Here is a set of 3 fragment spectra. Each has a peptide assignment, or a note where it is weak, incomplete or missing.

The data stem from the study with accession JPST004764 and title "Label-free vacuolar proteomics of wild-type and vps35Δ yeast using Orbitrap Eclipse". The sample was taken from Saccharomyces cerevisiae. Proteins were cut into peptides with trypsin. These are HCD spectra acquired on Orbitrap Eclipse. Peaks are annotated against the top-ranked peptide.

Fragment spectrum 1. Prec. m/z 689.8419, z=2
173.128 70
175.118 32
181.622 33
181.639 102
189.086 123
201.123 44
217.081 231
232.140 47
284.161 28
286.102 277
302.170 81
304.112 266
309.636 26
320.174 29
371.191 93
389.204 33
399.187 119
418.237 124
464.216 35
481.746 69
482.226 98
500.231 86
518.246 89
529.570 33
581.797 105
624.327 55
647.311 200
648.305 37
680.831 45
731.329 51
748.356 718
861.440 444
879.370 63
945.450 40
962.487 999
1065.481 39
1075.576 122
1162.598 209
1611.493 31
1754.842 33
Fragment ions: y(1) +R = 175.118, y(2) +G = 232.140, y(3) +K(cm) = 418.237, y(5) +ND = 647.311, y(6) +T = 748.356, y(7) +I = 861.440, y(8) +T = 962.487, y(8)²⁺ = 481.746, y(9) +I = 1075.576, y(10) +S = 1162.598, y(10)²⁺ = 581.797, b(2) +SE = 217.081, b(3) +S = 304.112, b(5) +IT = 518.246, y(6)-NH3 = 731.329, y(8)-NH3 = 945.450, b(3)-H2O = 286.102, b(4)-H2O = 399.187, b(5)-H2O = 500.231, a(2) = 189.086, precursor-H2O²⁺ = 680.831, internal SI-CO = 173.128, internal SI = 201.123, internal SIT-H2O = 284.161, internal SIT = 302.170
Assignment: SESITITNDK(cm)GR (confidence 0.75); alternatively something unlisted (confidence 0.25)

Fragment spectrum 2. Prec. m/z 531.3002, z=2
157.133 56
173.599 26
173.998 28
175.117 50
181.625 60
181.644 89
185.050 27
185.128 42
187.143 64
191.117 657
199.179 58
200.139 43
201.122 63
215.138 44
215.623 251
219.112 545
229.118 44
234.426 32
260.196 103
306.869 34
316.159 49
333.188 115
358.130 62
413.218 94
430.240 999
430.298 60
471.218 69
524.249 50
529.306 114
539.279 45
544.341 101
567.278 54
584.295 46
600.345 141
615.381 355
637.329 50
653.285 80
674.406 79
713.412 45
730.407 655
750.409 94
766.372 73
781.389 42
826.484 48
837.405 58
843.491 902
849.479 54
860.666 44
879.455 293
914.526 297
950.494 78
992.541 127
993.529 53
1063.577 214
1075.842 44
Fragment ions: y(2) +LK = 260.196, y(4) +GI = 430.298, y(5) +N = 544.341, y(6) +A = 615.381, y(7) +D = 730.407, y(8) +L = 843.491, y(9) +A = 914.526, b(2) +FA = 219.112, a(2) = 191.117, internal AL-CO = 157.133, internal AL = 185.128, internal LD-CO = 201.122, internal LD = 229.118
Assignment: FALDANGILK (confidence 0.99)
Mods: none | Elemental formula: C49H80N12O14 | Monoisotopic mass: 1060.5917 Da | Cleavages seen: 7 of 9 | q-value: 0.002 | Termini: one end was not made by the enzyme | Order not fixed by the main ion series: G7-I8, L9-K10

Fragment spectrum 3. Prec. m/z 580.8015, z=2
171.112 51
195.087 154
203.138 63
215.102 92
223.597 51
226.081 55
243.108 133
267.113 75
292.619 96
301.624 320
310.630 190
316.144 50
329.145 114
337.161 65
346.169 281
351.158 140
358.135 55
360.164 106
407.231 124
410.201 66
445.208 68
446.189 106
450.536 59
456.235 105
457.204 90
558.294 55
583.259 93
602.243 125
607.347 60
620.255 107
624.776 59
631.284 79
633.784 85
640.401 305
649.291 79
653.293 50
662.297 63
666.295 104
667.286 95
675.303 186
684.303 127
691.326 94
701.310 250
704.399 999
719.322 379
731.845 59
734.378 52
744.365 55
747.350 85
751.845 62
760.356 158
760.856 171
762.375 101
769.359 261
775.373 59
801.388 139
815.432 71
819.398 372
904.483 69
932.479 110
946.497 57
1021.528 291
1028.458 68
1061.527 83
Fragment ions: y(3) +M(ox)IK = 407.231, y(5) +TV = 607.347, y(6) +P = 704.399, y(8) +NQ = 946.497, y(9) +D = 1061.527, b(2) +VD = 215.102, b(3) +N = 329.145, b(4) +Q = 457.204, y(6)-CH4SO = 640.401, y(7)-NH3 = 815.432, internal DNQ = 358.135, internal PTVM(ox) = 445.208, internal PTVM(ox)I = 558.294
Assignment: VDNQPTVM(ox)IK (confidence 0.99)
Mods: oxidation on M8 | Elemental formula: C49H85N13O17S | Monoisotopic mass: 1159.5907 Da | Cleavages seen: 6 of 9 | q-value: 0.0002 | Termini: one end was not made by the enzyme | Order not fixed by the main ion series: T6-V7, M8-K10